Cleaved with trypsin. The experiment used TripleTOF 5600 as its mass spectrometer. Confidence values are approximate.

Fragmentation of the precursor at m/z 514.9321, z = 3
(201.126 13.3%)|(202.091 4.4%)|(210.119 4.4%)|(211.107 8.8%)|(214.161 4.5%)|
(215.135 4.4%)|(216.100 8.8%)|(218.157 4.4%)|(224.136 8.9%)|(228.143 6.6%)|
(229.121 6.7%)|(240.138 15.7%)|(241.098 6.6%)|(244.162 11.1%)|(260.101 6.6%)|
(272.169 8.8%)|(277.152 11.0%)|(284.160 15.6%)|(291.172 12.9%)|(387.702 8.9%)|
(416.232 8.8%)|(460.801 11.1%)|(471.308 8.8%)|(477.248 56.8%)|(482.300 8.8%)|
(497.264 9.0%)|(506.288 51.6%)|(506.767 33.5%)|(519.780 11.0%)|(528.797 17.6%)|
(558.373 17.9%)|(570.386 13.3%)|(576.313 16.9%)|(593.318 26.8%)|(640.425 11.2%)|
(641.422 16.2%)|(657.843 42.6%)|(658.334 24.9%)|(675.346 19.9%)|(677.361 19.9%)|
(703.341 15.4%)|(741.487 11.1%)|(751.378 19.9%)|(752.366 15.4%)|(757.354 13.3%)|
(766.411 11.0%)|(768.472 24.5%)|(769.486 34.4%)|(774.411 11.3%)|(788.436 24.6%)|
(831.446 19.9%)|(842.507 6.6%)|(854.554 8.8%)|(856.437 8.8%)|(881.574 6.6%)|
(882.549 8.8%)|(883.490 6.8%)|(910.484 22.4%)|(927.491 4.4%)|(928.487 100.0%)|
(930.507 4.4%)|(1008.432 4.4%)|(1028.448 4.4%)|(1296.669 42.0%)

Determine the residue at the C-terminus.
Lysine, K.

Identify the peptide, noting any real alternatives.
1) EVEEKPGPTVWGSK: 99%

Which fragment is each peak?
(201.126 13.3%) a2|(202.091 4.4%) unassigned|(210.119 4.4%) unassigned|(211.107 8.8%) b2-H2O|(214.161 4.5%) unassigned|
(215.135 4.4%) unassigned|(216.100 8.8%) unassigned|(218.157 4.4%) unassigned|(224.136 8.9%) unassigned|(228.143 6.6%) unassigned|
(229.121 6.7%) b2|(240.138 15.7%) unassigned|(241.098 6.6%) unassigned|(244.162 11.1%) unassigned|(260.101 6.6%) unassigned|
(272.169 8.8%) unassigned|(277.152 11.0%) unassigned|(284.160 15.6%) unassigned|(291.172 12.9%) unassigned|(387.702 8.9%) unassigned|
(416.232 8.8%) unassigned|(460.801 11.1%) unassigned|(471.308 8.8%) unassigned|(477.248 56.8%) y4|(482.300 8.8%) unassigned|
(497.264 9.0%) unassigned|(506.288 51.6%) unassigned|(506.767 33.5%) unassigned|(519.780 11.0%) y10-H2O++|(528.797 17.6%) y10++|
(558.373 17.9%) unassigned|(570.386 13.3%) unassigned|(576.313 16.9%) y5|(593.318 26.8%) y11++|(640.425 11.2%) unassigned|
(641.422 16.2%) unassigned|(657.843 42.6%) y12++|(658.334 24.9%) unassigned|(675.346 19.9%) unassigned|(677.361 19.9%) y6|
(703.341 15.4%) unassigned|(741.487 11.1%) unassigned|(751.378 19.9%) unassigned|(752.366 15.4%) unassigned|(757.354 13.3%) unassigned|
(766.411 11.0%) unassigned|(768.472 24.5%) unassigned|(769.486 34.4%) unassigned|(774.411 11.3%) y7|(788.436 24.6%) unassigned|
(831.446 19.9%) y8|(842.507 6.6%) unassigned|(854.554 8.8%) unassigned|(856.437 8.8%) unassigned|(881.574 6.6%) unassigned|
(882.549 8.8%) unassigned|(883.490 6.8%) unassigned|(910.484 22.4%) y9-H2O|(927.491 4.4%) unassigned|(928.487 100.0%) y9|
(930.507 4.4%) unassigned|(1008.432 4.4%) unassigned|(1028.448 4.4%) unassigned|(1296.669 42.0%) y12-H2O

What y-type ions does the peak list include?
y4, y5, y6, y7, y8, y9, y10, y11 and y12.

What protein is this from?
Actin-related protein 2/3 complex subunit (LOC110517081, A0A8K9UYK8), residues 278 to 291 (shared; other genes: 1).

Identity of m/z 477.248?
m/z: 477.248 | Ion: y4 | Description: the last 4 residues (WGSK), charge 1+

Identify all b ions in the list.
b2.